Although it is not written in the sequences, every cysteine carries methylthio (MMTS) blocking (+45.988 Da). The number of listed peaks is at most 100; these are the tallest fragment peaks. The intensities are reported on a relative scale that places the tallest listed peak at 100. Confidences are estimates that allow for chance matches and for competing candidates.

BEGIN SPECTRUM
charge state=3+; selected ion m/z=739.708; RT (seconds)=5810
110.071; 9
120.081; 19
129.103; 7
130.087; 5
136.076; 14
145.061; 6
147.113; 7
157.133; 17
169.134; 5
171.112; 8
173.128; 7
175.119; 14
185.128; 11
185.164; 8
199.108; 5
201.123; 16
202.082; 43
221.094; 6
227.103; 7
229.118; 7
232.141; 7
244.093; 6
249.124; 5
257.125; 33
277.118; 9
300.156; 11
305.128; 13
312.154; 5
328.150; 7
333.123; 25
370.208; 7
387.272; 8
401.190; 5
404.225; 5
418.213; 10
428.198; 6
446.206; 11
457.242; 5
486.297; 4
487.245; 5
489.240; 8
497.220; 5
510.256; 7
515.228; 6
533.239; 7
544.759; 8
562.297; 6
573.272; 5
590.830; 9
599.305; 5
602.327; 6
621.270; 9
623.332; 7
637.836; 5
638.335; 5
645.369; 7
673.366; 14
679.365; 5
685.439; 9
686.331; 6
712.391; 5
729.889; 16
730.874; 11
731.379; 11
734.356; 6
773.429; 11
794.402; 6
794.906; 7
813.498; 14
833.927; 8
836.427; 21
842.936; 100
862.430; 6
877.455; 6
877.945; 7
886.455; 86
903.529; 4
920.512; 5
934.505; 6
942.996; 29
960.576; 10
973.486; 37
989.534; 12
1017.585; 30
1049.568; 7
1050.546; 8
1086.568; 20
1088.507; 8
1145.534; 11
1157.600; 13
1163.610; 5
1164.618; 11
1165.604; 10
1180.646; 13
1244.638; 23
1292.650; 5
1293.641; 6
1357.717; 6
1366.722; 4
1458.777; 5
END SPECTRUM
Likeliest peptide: SGGMLSPETLSAIHYALQEGR [very high, 98%]
Mods: none
Formula: C95H153N27O32S
Theoretical neutral mass: 2216.0896 Da
Share of listed intensity explained: 56%
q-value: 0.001
Source protein: Interferon gamma inducible protein, isoform CRA_a (Ifi47, A6HDU9)
Location: 47-67
Species: Rattus norvegicus
Precursor neutral mass: 2216.102 Da
Residues whose order the peaks leave open: S1-G2, L10-S11, Q18-E19
Identified fragments: y(1) 175.119; y(2) 232.141; y(4) 489.240; y(5) 602.327; y(6) 673.366; y(7) 836.427; y(8) 973.486; y(8)^2 487.245; y(9) 1086.568; y(10) 1157.600; y(12) 1357.717; y(12)^2 679.365; y(13) 1458.777; y(13)^2 729.889; y(14)^2 794.402; y(15)^2 842.936; y(16)^2 886.455; y(17)^2 942.996; b(2) 145.061; b(3) 202.082; b(4) 333.123; b(5) 446.206; b(6) 533.239; y(15)-H2O^2 833.927; y(16)-H2O^2 877.455; y(16)-NH3^2 877.945; b(5)-H2O 428.198; b(6)-H2O 515.228; a(4) 305.128; a(5) 418.213; internal AI-CO 157.133; internal LS-CO 173.128; internal AI 185.128; internal PE-CO 199.108; internal LS 201.123; internal PE 227.103; internal PET 328.150; internal PETLSA 599.305; imm. H 110.071; imm. Y 136.076; y(14)^2 13C 794.906

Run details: Taxon: Rattus norvegicus. Sample details: strain: BXH6 recombinant inbred; material: liver; genotype: wild type. Peptides were generated by digestion with trypsin. MS instrument: Orbitrap Exploris 480 | fragmentation: HCD.